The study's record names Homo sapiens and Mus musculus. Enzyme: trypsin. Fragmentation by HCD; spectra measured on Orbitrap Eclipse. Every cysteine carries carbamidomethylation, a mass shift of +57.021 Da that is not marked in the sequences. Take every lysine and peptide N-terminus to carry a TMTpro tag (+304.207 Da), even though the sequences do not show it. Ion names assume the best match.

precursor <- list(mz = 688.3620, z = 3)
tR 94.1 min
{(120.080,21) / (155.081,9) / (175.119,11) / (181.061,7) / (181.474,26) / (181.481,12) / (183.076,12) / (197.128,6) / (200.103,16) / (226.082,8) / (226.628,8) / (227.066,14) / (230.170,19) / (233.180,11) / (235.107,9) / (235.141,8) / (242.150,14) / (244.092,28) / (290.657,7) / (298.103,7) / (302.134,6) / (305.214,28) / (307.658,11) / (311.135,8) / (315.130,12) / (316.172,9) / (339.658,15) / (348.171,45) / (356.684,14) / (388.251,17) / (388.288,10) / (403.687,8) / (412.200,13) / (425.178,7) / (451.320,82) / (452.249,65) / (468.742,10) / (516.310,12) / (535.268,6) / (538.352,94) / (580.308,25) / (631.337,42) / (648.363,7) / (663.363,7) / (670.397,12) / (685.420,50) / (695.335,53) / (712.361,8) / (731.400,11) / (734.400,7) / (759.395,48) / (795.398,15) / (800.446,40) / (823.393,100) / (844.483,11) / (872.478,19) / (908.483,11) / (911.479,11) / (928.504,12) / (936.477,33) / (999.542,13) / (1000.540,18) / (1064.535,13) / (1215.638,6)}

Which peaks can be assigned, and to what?
120.080 (imm F) | 200.103 (internal-QA) | 235.107 (internal-FS) | 242.150 (internal-QL) | 244.092 (internal-QD) | 305.214 (intact tag) | 315.130 (internal-AQD) | 451.320 (y1) | 452.249 (b1) | 516.310 (b2-CH4SO) | 538.352 (y2) | 580.308 (b2) | 631.337 (b3-CH4SO) | 685.420 (y3) | 695.335 (b3) | 759.395 (b4-CH4SO) | 795.398 (a4) | 800.446 (y4) | 823.393 (b4) | 872.478 (b5-CH4SO) | 908.483 (a5) | 911.479 (y5-NH3) | 928.504 (y5) | 936.477 (b5) | 999.542 (y6) | 1000.540 (b6-CH4SO) | 1064.535 (b6)

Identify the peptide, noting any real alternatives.
1. M[+15.9949]QDQLQAQDFSK (confidence 0.99)

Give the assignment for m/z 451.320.
Assignment for m/z 451.320: y1, i.e. the last residue (K), charge 1+.

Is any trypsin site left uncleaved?
Missed cleavages: none.

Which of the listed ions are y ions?
y1, y2, y3, y4, y5 and y6.